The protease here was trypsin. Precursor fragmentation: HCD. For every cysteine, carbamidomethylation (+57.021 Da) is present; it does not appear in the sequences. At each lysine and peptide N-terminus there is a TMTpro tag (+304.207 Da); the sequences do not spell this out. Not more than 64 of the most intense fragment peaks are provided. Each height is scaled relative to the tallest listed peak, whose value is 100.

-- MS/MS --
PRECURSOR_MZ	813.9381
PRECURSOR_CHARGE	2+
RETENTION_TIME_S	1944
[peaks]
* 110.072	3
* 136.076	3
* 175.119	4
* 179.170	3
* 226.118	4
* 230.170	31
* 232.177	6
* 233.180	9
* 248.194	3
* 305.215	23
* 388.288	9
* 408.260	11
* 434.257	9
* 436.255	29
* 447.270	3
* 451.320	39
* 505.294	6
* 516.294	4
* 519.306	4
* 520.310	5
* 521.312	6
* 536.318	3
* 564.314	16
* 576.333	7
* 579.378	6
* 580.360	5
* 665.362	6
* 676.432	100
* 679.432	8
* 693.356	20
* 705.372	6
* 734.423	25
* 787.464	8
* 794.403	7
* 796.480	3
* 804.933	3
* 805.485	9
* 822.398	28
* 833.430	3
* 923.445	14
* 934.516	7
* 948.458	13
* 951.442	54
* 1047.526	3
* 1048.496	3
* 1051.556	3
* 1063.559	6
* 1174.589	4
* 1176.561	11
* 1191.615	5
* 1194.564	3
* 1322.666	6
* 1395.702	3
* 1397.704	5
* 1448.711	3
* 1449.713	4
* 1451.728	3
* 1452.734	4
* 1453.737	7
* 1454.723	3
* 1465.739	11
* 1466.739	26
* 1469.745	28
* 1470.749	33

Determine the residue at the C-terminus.
K (lysine).

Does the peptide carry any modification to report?
None.

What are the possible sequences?
MQEEEPQK (0.99)

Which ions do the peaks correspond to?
[(451.320, "y1"), (579.378, "y2"), (676.432, "y3"), (934.516, "y5"), (1063.559, "y6"), (1191.615, "y7"), (436.255, "b1"), (564.314, "b2"), (693.356, "b3"), (822.398, "b4"), (951.442, "b5"), (1048.496, "b6"), (1176.561, "b7"), (787.464, "y4-H2O"), (1174.589, "y7-NH3"), (408.260, "a1"), (536.318, "a2"), (665.362, "a3"), (794.403, "a4"), (923.445, "a5"), (804.933, "parent-H2O²⁺"), (226.118, "internal PQ"), (305.215, "whole tag")]

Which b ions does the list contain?
b1, b2, b3, b4, b5, b6 and b7.

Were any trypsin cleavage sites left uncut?
No.

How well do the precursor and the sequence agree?
The theoretical value, m/z 813.9363, yields a relative error of +2.2 ppm.